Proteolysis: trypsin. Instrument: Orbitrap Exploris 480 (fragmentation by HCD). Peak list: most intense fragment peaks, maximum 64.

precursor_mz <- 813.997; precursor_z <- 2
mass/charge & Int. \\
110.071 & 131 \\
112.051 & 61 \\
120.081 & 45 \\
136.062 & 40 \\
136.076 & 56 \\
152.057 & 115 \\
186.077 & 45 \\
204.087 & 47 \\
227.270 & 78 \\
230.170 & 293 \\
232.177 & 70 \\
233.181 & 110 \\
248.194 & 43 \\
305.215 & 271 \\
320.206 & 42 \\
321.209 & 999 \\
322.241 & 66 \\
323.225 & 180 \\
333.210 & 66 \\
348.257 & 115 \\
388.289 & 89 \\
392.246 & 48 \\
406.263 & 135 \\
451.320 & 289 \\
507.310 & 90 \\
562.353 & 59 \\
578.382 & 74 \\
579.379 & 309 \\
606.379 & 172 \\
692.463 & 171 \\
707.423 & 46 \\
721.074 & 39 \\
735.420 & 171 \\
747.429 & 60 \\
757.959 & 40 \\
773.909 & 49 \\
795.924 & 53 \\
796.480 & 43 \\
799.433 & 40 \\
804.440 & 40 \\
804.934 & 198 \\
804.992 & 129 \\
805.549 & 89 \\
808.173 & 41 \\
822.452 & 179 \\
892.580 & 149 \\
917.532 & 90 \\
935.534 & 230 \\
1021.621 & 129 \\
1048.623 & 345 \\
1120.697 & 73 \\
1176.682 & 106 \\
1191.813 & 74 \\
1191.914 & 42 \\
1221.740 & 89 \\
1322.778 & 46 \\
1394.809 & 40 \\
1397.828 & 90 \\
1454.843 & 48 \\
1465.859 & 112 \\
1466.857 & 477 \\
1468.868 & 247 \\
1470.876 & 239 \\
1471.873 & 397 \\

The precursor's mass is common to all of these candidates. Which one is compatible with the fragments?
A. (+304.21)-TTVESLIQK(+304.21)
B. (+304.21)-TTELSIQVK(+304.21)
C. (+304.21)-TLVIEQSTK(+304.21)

A: (+304.21)-TTVESLIQK(+304.21). Matched b and y ions per candidate: 16 for A, 6 for B and 4 for C.

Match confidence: 0.99
Fragment annotation: 451.320 -> y1, 579.379 -> y2, 692.463 -> y3, 805.549 -> y4, 892.580 -> y5, 1021.621 -> y6, 1120.697 -> y7, 1221.740 -> y8, 406.263 -> b1, 507.310 -> b2, 606.379 -> b3, 735.420 -> b4, 822.452 -> b5, 935.534 -> b6, 1048.623 -> b7, 1176.682 -> b8, 562.353 -> y2-NH3, 804.440 -> b5-H2O, 917.532 -> b6-H2O, 578.382 -> a3, 707.423 -> a4, 804.992 -> parent-H2O^2, 305.215 -> tag ion